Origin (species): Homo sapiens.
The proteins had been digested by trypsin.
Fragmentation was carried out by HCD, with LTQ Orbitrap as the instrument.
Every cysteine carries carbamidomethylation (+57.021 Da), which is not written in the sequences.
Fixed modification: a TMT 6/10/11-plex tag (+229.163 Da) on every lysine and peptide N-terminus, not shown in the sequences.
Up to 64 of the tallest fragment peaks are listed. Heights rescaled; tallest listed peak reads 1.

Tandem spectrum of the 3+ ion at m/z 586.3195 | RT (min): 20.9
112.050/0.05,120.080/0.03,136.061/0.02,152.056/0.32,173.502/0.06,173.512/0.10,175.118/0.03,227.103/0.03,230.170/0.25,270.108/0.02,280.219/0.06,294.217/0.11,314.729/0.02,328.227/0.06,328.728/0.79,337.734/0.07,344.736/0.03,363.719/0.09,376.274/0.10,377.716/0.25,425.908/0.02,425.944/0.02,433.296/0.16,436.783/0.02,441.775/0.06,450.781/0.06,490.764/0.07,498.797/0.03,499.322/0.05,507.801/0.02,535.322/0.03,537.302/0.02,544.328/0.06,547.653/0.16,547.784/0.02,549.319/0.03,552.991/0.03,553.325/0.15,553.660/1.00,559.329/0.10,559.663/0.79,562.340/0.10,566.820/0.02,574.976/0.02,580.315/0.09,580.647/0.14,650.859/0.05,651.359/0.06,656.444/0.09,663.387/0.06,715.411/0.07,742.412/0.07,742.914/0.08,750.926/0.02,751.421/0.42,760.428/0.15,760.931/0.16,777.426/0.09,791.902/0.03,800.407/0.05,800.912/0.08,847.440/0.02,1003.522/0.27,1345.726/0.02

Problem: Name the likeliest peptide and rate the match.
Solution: KS[+79.9663]PENTEGK 99%

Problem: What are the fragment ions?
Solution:
227.103 int PE
230.170 cleaved tag
294.217 b1++
328.728 b2-H3PO4++
376.274 y1+
377.716 b2++
433.296 y2+
441.775 b4-H3PO4++
490.764 b4++
498.797 b5-H3PO4++
544.328 y3-H2O+
547.784 b5++
549.319 b6-H3PO4++
553.660 precursor-H3PO4+++
562.340 y3+
580.315 precursor-H2O+++
580.647 precursor-NH3+++
656.444 b2-H3PO4+
663.387 y4+
777.426 y5+
1003.522 y7+

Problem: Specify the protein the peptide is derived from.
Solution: High mobility group nucleosome-binding domain-containing protein 3 (HMGN3, Q15651), residues 5 to 13.

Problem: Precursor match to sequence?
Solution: A theoretical m/z of 586.3198 puts the error at -0.6 ppm.

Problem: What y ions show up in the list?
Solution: y1, y2, y3, y4, y5 and y7.

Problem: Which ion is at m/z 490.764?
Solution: It is b4++ at m/z 490.764: the first 4 residues (KSPE), charge 2+.